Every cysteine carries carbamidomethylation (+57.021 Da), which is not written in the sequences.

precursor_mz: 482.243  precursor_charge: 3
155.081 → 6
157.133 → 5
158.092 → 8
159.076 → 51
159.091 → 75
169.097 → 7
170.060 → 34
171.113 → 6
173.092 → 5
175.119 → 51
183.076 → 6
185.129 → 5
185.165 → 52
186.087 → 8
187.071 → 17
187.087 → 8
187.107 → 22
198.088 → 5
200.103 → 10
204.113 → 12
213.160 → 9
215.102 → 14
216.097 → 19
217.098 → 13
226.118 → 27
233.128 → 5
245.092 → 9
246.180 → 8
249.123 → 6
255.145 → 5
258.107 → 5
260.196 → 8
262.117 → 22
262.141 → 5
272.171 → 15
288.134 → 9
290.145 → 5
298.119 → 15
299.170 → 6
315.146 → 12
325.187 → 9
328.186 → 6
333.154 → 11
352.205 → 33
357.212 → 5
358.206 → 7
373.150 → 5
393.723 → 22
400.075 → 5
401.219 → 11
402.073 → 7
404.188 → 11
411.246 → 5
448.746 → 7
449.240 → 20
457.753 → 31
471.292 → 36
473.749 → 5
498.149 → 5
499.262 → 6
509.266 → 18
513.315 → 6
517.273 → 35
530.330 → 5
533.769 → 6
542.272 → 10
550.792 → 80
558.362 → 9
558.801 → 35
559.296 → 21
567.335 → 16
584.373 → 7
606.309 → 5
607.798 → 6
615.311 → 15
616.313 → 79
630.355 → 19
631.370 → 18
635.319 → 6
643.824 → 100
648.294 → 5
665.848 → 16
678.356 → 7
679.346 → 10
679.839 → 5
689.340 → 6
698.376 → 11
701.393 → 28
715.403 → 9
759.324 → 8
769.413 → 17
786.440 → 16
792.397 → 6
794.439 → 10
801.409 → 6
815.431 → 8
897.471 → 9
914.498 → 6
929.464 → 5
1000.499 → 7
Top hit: SAGEWQAMGVRPR
Confidence in the match: 99%
Elemental formula: C61H97N21O18S; Calculated mass: 1443.7041 Da; Intensity explained: 43%; Bonds covered: 9 of 12; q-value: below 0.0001; Protein's organism: Ruegeria pomeroyi; Neutral mass: 1443.707 Da; Order taken from the database: M8-R11
Matched peaks:
ion	m/z
y1	175.119
y2	272.171
y6	715.403
y6(2+)	358.206
y7	786.440
y7(2+)	393.723
y8	914.498
y8(2+)	457.753
y9(2+)	550.792
y10(2+)	615.311
y11(2+)	643.824
y12(2+)	679.346
b2	159.076
b3	216.097
y1-NH3	158.092
y2-NH3	255.145
y3-NH3	411.246
y5-NH3	567.335
y6-NH3	698.376
y7-NH3	769.413
y8-NH3	897.471
y8-NH3(2+)	449.240
y10-H2O(2+)	606.309
b3-H2O	198.088
internal-GE	187.071
internal-QA	200.103
internal-AGE	258.107
internal-WQ	315.146
internal-GEW	373.150
W immonium	159.091

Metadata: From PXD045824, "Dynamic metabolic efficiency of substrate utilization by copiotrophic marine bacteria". The study's record names Alteromonas macleodii and Ruegeria pomeroyi DSS-3. Conditions of this sample: strain: DSS-3; material: cells; medium: acetate. Digestion protease: trypsin. Note that the instrument was Orbitrap Fusion.